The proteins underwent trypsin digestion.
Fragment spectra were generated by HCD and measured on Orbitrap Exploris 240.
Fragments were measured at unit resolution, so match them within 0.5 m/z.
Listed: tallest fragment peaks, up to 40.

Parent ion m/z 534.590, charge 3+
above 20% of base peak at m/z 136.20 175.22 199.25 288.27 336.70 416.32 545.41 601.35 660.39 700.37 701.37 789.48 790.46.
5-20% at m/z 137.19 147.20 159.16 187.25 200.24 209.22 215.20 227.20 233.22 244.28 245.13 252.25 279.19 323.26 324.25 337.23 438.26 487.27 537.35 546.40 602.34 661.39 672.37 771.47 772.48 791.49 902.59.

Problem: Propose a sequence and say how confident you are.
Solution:
1) YDAHNVLEDEQLR [0.99]

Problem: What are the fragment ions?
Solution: 136.20 (imm. Y), 175.22 (y1), 244.28 (b4^2), 279.19 (b2), 288.27 (y2), 416.32 (y3), 487.27 (b4), 545.41 (y4), 546.40 (y4 iso1), 601.35 (b5), 602.34 (b5 iso1), 660.39 (y5), 661.39 (y5 iso1), 700.37 (b6), 701.37 (b6 iso1), 771.47 (y6-H2O), 789.48 (y6), 790.46 (y6 iso1), 902.59 (y7)

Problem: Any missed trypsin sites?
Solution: No site was missed.

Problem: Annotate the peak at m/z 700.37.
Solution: The peak at m/z 700.37 is assigned to b6, which represents the first 6 residues (YDAHNV), charge 1+.

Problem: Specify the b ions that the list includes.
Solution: b2, b4, b5 and b6.

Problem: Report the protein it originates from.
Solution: Glutaredoxin-related protein 5, mitochondrial (552835, A0A7M7R8W5), residues 58 to 70.